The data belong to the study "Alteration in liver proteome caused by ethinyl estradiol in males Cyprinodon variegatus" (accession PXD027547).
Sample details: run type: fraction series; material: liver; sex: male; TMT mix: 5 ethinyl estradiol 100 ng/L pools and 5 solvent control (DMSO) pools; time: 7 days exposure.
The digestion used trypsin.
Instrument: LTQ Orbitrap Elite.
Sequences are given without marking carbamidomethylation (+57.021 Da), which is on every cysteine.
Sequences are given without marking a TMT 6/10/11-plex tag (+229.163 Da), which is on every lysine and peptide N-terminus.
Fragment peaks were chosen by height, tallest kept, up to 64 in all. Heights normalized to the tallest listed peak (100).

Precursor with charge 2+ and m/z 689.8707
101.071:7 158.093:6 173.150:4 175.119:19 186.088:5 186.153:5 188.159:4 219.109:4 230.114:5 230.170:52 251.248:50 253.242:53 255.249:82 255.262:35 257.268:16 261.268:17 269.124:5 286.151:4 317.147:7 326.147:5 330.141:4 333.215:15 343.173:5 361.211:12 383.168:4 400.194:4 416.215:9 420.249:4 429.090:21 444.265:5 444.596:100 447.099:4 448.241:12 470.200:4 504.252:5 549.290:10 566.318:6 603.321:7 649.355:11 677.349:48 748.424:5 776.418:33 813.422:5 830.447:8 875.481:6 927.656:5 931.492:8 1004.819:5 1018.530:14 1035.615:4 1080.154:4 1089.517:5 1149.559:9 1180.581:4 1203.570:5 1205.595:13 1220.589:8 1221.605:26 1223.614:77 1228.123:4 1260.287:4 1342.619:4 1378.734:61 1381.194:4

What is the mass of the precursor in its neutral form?
Computed: 1377.727 Da. Method: (m/z − 1.00728) × 2.

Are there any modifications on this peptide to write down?
No, nothing to report.

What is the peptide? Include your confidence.
MSTQVVSGGQR [99%]

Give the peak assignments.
{"101.071": "immonium Q", "158.093": "y1-NH3", "175.119": "y1", "230.170": "intact tag", "286.151": "y2-NH3", "317.147": "internal-STQ", "330.141": "internal-SGGQ", "333.215": "a1", "343.173": "y3-NH3", "361.211": "b1", "400.194": "y4-NH3", "416.215": "internal-STQV", "420.249": "a2", "448.241": "b2", "504.252": "y5", "549.290": "b3", "603.321": "y6", "649.355": "a4", "677.349": "b4", "748.424": "a5", "776.418": "b5", "813.422": "y8-NH3", "830.447": "y8", "875.481": "b6", "931.492": "y9", "1018.530": "y10", "1378.734": "p"}

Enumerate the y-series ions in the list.
y1, y5, y6, y8, y9 and y10.